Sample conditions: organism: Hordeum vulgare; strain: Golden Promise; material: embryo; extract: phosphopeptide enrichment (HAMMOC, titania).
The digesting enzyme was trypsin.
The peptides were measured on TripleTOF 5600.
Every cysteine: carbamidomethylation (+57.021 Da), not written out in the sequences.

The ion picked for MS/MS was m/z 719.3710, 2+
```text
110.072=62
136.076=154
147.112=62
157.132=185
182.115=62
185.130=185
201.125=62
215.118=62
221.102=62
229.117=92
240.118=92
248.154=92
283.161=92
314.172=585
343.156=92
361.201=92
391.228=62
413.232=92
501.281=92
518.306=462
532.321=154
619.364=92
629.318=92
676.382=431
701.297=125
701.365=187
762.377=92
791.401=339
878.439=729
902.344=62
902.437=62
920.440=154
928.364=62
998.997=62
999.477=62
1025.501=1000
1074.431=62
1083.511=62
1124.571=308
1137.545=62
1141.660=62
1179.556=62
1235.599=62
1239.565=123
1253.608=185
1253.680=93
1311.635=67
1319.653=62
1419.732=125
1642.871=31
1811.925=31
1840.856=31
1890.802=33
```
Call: AIEVFSDGTPVFR, secure, 99%
Theoretical neutral mass: 1436.7300 Da; Precursor error: -1.8 ppm; Matched intensity: 68%; Neutral mass: 1436.727 Da
Interpreted peaks:
```text
110.072=62 = ?
136.076=154 = ?
147.112=62 = ?
157.132=185 = a2+
182.115=62 = ?
185.130=185 = b2+
201.125=62 = internal-EV-CO
215.118=62 = ?
221.102=62 = ?
229.117=92 = internal-EV
240.118=92 = ?
248.154=92 = ?
283.161=92 = ?
314.172=585 = b3+
343.156=92 = ?
361.201=92 = ?
391.228=62 = ?
413.232=92 = b4+
501.281=92 = y4-NH3+
518.306=462 = y4+
532.321=154 = ?
619.364=92 = y5+
629.318=92 = b6-H2O+
676.382=431 = y6+
701.297=125 = ?
701.365=187 = ?
762.377=92 = b7+
791.401=339 = y7+
878.439=729 = y8+
902.344=62 = ?
902.437=62 = b9-H2O+
920.440=154 = b9+
928.364=62 = ?
998.997=62 = ?
999.477=62 = b10-H2O+
1025.501=1000 = y9+
1074.431=62 = ?
1083.511=62 = ?
1124.571=308 = y10+
1137.545=62 = ?
1141.660=62 = ?
1179.556=62 = ?
1235.599=62 = y11-H2O+
1239.565=123 = ?
1253.608=185 = y11+
1253.680=93 = ?
1311.635=67 = ?
1319.653=62 = ?
1419.732=125 = ?
1642.871=31 = ?
1811.925=31 = ?
1840.856=31 = ?
1890.802=33 = ?
```